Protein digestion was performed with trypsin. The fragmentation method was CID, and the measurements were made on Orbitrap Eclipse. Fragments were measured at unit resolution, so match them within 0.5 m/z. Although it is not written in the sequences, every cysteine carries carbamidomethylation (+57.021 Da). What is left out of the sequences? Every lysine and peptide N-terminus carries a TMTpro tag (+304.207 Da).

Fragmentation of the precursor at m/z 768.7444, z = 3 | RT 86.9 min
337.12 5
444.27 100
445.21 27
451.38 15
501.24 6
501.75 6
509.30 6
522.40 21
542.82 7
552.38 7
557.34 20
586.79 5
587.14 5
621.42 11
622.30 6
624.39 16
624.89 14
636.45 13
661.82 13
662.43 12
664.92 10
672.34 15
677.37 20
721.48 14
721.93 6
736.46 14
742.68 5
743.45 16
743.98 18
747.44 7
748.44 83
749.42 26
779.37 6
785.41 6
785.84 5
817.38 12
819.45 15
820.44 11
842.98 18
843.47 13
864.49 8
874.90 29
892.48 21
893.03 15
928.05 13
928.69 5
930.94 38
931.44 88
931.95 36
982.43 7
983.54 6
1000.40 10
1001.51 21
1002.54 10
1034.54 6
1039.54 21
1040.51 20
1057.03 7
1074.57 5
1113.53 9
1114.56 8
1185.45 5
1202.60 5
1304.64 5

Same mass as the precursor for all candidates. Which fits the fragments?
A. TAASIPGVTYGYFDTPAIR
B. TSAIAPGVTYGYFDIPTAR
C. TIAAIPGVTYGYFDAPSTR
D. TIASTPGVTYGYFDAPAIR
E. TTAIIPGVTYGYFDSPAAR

B. The matched b and y ions number 10 for A, 12 for B, 3 for C, 3 for D and 3 for E.

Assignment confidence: 0.99
Peak assignments: 444.27 -> y4 | 445.21 -> y4 13C | 542.82 -> b9-H2O++ | 557.34 -> y5 | 624.39 -> b10-H2O++ | 661.82 -> b11++ | 672.34 -> y6 | 677.37 -> b4 | 721.48 -> y13-H2O++ | 743.45 -> b12++ | 748.44 -> b5 | 749.42 -> b5 13C | 779.37 -> y14++ | 817.38 -> b13++ | 819.45 -> y7 | 874.90 -> b14++ | 931.44 -> b15++ | 982.43 -> y8 | 1001.51 -> b8 | 1002.54 -> b8 13C | 1039.54 -> y9 | 1202.60 -> y10 | 1304.64 -> b11-H2O